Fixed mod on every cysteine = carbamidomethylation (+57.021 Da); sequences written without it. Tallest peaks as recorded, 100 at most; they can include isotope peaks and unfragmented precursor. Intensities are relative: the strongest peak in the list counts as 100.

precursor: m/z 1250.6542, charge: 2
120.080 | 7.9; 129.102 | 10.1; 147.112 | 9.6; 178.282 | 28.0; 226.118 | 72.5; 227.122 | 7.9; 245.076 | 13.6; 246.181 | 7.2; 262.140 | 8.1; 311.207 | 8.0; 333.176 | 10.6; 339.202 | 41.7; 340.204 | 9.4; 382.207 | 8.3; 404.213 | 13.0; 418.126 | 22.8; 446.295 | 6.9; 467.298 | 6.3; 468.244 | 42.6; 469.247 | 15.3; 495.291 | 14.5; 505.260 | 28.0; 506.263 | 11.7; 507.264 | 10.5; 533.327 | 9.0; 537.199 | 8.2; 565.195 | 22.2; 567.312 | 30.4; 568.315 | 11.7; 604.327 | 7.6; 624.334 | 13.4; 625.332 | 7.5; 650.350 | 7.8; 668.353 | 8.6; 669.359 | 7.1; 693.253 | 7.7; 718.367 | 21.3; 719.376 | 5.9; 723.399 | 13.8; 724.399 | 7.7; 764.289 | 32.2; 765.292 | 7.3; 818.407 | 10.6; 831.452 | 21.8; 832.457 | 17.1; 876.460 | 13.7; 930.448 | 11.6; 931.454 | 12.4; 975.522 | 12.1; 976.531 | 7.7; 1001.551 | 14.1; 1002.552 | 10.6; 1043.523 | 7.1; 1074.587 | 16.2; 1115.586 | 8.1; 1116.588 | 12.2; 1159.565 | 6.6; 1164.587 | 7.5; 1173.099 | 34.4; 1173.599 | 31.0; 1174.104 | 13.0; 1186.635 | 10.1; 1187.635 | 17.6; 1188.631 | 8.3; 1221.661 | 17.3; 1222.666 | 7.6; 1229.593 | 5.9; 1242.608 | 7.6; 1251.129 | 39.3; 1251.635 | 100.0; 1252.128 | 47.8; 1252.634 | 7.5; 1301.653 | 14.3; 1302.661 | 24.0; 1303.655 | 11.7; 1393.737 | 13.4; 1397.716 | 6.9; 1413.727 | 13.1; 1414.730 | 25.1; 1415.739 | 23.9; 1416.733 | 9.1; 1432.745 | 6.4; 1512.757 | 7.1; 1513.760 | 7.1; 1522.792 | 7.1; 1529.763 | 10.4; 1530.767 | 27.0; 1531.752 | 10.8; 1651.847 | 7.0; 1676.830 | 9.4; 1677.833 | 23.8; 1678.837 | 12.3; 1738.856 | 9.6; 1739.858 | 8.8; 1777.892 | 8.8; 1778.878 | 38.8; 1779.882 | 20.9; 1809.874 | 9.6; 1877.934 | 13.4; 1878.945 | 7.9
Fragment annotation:
147.11,y(1) +K
262.14,y(2) +D
333.18,y(3) +A
404.21,y(4) +A
505.26,y(5) +T
604.33,y(6) +V
718.37,y(7) +N
831.45,y(8) +L
1001.55,y(10) +GI
1115.59,y(11) +N
1186.64,y(12) +A
1301.65,y(13) +D
1414.73,y(14) +I
1529.76,y(15) +D
1676.83,y(16) +F
1777.89,y(17) +T
382.21,b(4)
495.29,b(5) +I
624.33,b(6) +E
723.40,b(7) +V
1397.72,y(14)-NH3
1512.76,y(15)-NH3
1651.85,b(16)-H2O
129.10,a(2)
467.30,a(5)
339.20,int(PQI)
468.24,int(PQIE)
567.31,int(PQIEV)
668.35,int(PQIEVT)
120.08,F immonium
340.20,int(PQI) iso1
469.25,int(PQIE) iso1
506.26,y(5) iso1
568.32,int(PQIEV) iso1
625.33,b(6) iso1
669.36,int(PQIEVT) iso1
719.38,y(7) iso1
724.40,b(7) iso1
832.46,y(8) iso1
1002.55,y(10) iso1
1415.74,y(14) iso1
1416.73,y(14) iso2
1513.76,y(15)-NH3 iso1
Best match: GVPQIEVTFDIDANGILNVTAADK [very strong, 99%]
Explained intensity: 37%
Bonds covered: 19 of 23
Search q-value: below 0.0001

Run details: Species sampled: Mus musculus. The study asks how the NMD endonuclease SMG6 acts in male germ cells and whether it links to the chromatoid body and the piRNA pathway. Testis lysates from adult mice were immunoprecipitated with anti-SMG6, anti-SMG7 or rabbit IgG control, and the bound proteins were identified by mass spectrometry. Conditions of this sample: material: chromatoid body from testis; genotype: Smg6 germ-cell conditional knockout (Ngn3-Cre); extract: DDX4 immunoprecipitation (chromatoid body isolation). The digestion used trypsin. Instrument: LTQ Orbitrap Elite; fragmentation: HCD.